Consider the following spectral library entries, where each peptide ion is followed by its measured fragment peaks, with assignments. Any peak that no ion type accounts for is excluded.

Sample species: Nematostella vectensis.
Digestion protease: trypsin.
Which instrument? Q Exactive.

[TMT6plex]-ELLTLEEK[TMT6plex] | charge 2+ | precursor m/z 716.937
(230.169, 999) <cleaved tag>
(359.211, 669) <b1+>
(472.296, 528) <b2+>
(376.275, 489) <y1+>
(848.490, 401) <y5+>
(585.379, 370) <b3+>
(686.426, 340) <b4+>
(505.317, 322) <y2+>
(961.574, 272) <y6+>
(1074.657, 259) <y7+>
(928.553, 238) <b6+>
(747.443, 233) <y4+>
(634.359, 220) <y3+>
(331.217, 195) <a1+>
(799.509, 180) <b5+>
(707.932, 171) <precursor-H2O++>
(444.301, 155) <a2+>
(1057.590, 143) <b7+>
(557.386, 80) <a3+>
(781.500, 64) <b5-H2O+>
(668.417, 64) <b4-H2O+>
(102.055, 46) <imm. E>
(487.307, 33) <y2-H2O+>
(771.519, 33) <a5+>
(1029.595, 27) <a7+>
How sure: 0.99

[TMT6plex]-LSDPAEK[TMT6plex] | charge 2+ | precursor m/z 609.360
(673.405, 999) <y4+>
(545.311, 863) <b3+>
(230.169, 600) <cleaved tag>
(376.274, 240) <y1+>
(343.253, 199) <b1+>
(875.462, 116) <y6+>
(315.258, 113) <a1+>
(430.284, 97) <b2+>
(505.316, 79) <y2+>
(842.441, 67) <b6+>
(600.354, 51) <precursor-H2O++>
(788.430, 49) <y5+>
(576.353, 40) <y3+>
(713.399, 40) <b5+>
(527.299, 26) <b3-H2O+>
(814.445, 21) <a6+>
(655.394, 18) <y4-H2O+>
(402.290, 15) <a2+>
(337.207, 14) <y4++>
(102.055, 11) <imm. E>
(642.365, 11) <b4+>
How sure: 0.99

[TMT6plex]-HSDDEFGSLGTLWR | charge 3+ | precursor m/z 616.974
(684.312, 999) <b4+>
(120.080, 981) <imm. F>
(813.354, 712) <b5+>
(632.349, 532) <y5+>
(175.118, 359) <y1+>
(569.285, 306) <b3+>
(889.484, 294) <y8+>
(785.359, 272) <a5+>
(230.169, 173) <cleaved tag>
(367.227, 163) <b1+>
(666.301, 163) <b4-H2O+>
(745.431, 150) <y6+>
(102.055, 143) <imm. E>
(1086.463, 117) <b8-H2O+>
(832.463, 115) <y7+>
(159.091, 107) <imm. W>
(960.422, 107) <b6+>
(173.128, 99) <int(SL-CO)>
(795.343, 85) <b5-H2O+>
(1017.443, 84) <b7+>
(575.327, 81) <y4+>
(361.196, 80) <y2+>
(614.338, 67) <y5-H2O+>
(474.282, 63) <y3+>
(274.117, 60) <int(FGS-H2O)>
(110.071, 59) <imm. H>
(932.424, 55) <a6+>
(1036.552, 54) <y9+>
(158.092, 53) <y1-NH3+>
(871.473, 53) <y8-H2O+>
(454.260, 52) <b2+>
(205.096, 51) <int(FG)>
(254.149, 49) <int(LGT-H2O)>
(339.233, 46) <a1+>
(551.276, 43) <b3-H2O+>
(184.117, 40) <b1++>
(457.253, 37) <y3-NH3+>
(245.076, 36) <int(DE)>
(201.122, 34) <int(SL)>
(272.159, 32) <int(LGT)>
(942.412, 31) <b6-H2O+>
(112.087, 30) <imm. R-NH3>
(292.128, 29) <int(FGS)>
(1104.473, 24) <b8+>
(227.633, 24) <b2++>
How sure: 0.99

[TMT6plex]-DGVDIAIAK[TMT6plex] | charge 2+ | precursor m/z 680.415
(616.311, 999) <b4+>
(230.169, 795) <cleaved tag>
(800.431, 521) <b6+>
(345.196, 495) <b1+>
(376.274, 490) <y1+>
(447.311, 423) <y2+>
(744.514, 394) <y5+>
(631.431, 331) <y4+>
(729.394, 299) <b5+>
(913.515, 259) <b7+>
(560.394, 221) <y3+>
(501.285, 188) <b3+>
(859.540, 185) <y6+>
(1015.629, 177) <y8+>
(473.290, 164) <a3+>
(984.550, 159) <b8+>
(402.217, 158) <b2+>
(671.408, 117) <precursor-H2O++>
(772.437, 50) <a6+>
(885.520, 48) <a7+>
(701.398, 37) <a5+>
(958.610, 34) <y7+>
(300.154, 32) <int(DIA)>
How sure: 0.99

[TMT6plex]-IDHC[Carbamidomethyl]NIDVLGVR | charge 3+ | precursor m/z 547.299
(458.280, 999) <b2+>
(110.071, 840) <imm. H>
(595.338, 839) <b3+>
(133.043, 672) <imm. C(cam)>
(658.386, 520) <y6+>
(543.360, 466) <y5+>
(869.411, 410) <b5+>
(175.118, 406) <y1+>
(727.373, 404) <a4+>
(567.343, 399) <a3+>
(755.368, 266) <b4+>
(444.292, 250) <y4+>
(230.169, 195) <cleaved tag>
(1097.518, 187) <b7+>
(771.469, 179) <y7+>
(331.207, 171) <y3+>
(885.512, 169) <y8+>
(841.417, 168) <a5+>
(314.181, 136) <y3-NH3+>
(158.092, 133) <y1-NH3+>
(275.080, 126) <int(C[Carbamidomethyl]N)>
(343.253, 107) <b1+>
(1080.494, 82) <b7-NH3+>
(427.265, 71) <y4-NH3+>
(733.383, 65) <b11++>
(1045.540, 65) <y9+>
(577.327, 64) <b3-H2O+>
(315.258, 59) <a1+>
(257.160, 53) <y2-NH3+>
(868.485, 44) <y8-NH3+>
(343.160, 43) <int(NID)>
(215.102, 38) <int(DV)>
(112.087, 37) <imm. R-NH3>
How sure: 0.99